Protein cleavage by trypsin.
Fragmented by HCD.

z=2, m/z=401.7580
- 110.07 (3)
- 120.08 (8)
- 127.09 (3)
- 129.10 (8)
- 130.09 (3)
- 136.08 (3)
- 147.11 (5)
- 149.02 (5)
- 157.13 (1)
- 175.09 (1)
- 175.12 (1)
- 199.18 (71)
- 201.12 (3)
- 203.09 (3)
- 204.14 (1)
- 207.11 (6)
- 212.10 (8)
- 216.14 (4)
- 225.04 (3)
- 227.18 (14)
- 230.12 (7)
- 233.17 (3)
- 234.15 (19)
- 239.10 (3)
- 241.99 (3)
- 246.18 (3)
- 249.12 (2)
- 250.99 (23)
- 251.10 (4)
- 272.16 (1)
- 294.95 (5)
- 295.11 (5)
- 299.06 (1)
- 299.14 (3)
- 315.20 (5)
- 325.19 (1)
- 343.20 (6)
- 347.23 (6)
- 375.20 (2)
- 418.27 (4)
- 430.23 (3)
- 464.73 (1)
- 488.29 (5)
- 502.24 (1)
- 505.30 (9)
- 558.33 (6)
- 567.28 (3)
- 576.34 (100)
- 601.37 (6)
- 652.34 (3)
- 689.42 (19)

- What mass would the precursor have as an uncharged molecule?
  801.501 Da [(m/z − 1.00728) × 2].

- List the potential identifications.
  LIASALSK
Reliability: high
Runners-up: none in contention

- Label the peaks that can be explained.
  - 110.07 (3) ?
- 120.08 (8) ?
- 127.09 (3) ?
- 129.10 (8) y1-H2O
- 130.09 (3) y1-NH3
- 136.08 (3) ?
- 147.11 (5) y1
- 149.02 (5) ?
- 157.13 (1) ?
- 175.09 (1) ?
- 175.12 (1) ?
- 199.18 (71) a2
- 201.12 (3) y4-NH3 2+
- 203.09 (3) ?
- 204.14 (1) ?
- 207.11 (6) ?
- 212.10 (8) int. ASA-H2O
- 216.14 (4) y2-H2O
- 225.04 (3) ?
- 227.18 (14) b2
- 230.12 (7) int. ASA
- 233.17 (3) ?
- 234.15 (19) y2
- 239.10 (3) ?
- 241.99 (3) ?
- 246.18 (3) ?
- 249.12 (2) ?
- 250.99 (23) ?
- 251.10 (4) ?
- 272.16 (1) int. IAS
- 294.95 (5) ?
- 295.11 (5) ?
- 299.06 (1) ?
- 299.14 (3) ?
- 315.20 (5) ?
- 325.19 (1) ?
- 343.20 (6) int. IASA
- 347.23 (6) y3
- 375.20 (2) ?
- 418.27 (4) y4
- 430.23 (3) ?
- 464.73 (1) ?
- 488.29 (5) ?
- 502.24 (1) ?
- 505.30 (9) y5
- 558.33 (6) y6-H2O
- 567.28 (3) ?
- 576.34 (100) y6
- 601.37 (6) ?
- 652.34 (3) ?
- 689.42 (19) y7

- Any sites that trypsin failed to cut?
  There are none.

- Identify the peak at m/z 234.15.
  m/z 234.15 is due to y2, that is, the last 2 residues (SK), charge 1+.